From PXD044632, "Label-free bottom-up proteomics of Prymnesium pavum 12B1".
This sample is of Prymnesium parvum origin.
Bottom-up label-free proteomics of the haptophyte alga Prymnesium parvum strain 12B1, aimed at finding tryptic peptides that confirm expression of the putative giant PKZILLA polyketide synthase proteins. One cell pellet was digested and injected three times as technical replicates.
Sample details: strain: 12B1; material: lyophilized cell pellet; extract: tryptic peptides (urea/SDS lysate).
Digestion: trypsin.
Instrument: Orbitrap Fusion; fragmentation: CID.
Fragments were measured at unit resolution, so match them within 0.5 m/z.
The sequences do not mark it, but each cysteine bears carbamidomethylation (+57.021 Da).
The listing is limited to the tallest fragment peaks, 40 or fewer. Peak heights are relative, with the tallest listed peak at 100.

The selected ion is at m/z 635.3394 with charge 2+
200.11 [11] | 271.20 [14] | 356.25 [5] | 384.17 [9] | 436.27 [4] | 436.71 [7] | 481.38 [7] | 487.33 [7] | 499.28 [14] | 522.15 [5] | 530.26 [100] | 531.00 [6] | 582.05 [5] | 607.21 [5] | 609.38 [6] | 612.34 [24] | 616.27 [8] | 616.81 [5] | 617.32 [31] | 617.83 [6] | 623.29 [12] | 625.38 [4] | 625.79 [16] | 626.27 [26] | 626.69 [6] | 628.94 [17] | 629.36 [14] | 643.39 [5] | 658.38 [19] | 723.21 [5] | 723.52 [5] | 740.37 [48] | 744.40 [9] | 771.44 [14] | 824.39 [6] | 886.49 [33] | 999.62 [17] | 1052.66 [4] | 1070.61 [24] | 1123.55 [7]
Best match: AQALDLQPSQAK
Probability: 0.99
Other contenders: none close
Modified residues: none | Molecular formula: C54H92N16O19 | Calculated mass: 1268.6725 Da | Precursor mass error: -6.5 ppm | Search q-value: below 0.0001 | From protein: Uncharacterized protein (AB1Y20_014253, A0AB34IEF9) | Protein positions: 184-195 | Precursor neutral mass: 1268.664 Da | Order taken from the database: A1-Q2, P8-A11
Assigned peaks:
200.11 → b2
271.20 → b3
356.25 → a4
384.17 → b4
481.38 → b5-H2O
499.28 → b5
530.26 → y5
612.34 → b6
626.27 → parent-H2O++
658.38 → y6
723.52 → b7-NH3
740.37 → b7
771.44 → y7
886.49 → y8
999.62 → y9
1070.61 → y10
1123.55 → b11